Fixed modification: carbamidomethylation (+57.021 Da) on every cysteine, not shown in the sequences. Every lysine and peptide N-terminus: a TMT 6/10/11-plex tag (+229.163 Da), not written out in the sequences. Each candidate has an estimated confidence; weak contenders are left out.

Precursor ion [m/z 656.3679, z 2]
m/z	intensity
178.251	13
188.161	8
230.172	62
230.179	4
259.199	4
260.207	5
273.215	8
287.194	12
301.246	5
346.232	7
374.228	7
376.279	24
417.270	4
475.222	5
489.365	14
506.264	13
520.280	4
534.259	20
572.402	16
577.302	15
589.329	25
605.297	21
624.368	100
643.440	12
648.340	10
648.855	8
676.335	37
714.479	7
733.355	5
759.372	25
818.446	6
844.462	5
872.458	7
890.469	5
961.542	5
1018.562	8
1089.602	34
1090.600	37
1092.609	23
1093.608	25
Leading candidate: GSCAAM(+15.99)LK (confident)
Modifications: oxidation on M6
Monoisotopic mass: 1310.7092 Da
Error: +9.2 ppm
Explained intensity: 64%
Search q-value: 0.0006
Protein match: Glycolate oxidase iron-sulfur subunit (Dhaf_4384, B8FVI7)
Location: 248-255
Measured neutral mass: 1310.721 Da
Peak identities: 230.17 = tag ion; 259.20 = a1; 287.19 = b1; 346.23 = a2; 374.23 = b2; 376.28 = y1; 489.37 = y2; 506.26 = a3; 534.26 = b3; 572.40 = y3-CH4SO; 577.30 = a4; 605.30 = b4; 624.37 = parent-CH4SO++; 643.44 = y4-CH4SO; 648.34 = a5; 676.34 = b5; 714.48 = y5-CH4SO; 759.37 = b6-CH4SO; 872.46 = b7-CH4SO; 961.54 = y7-CH4SO

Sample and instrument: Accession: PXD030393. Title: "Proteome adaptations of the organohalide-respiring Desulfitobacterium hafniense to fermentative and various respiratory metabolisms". Organism(s): Desulfitobacterium hafniense DCB-2. Recorded for this sample: strain: DCB-2; material: cells; extract: OFF-Gel peptide fraction; fraction: 12. The proteins had been digested by trypsin. Spectra from Orbitrap Fusion Lumos, fragmentation method HCD.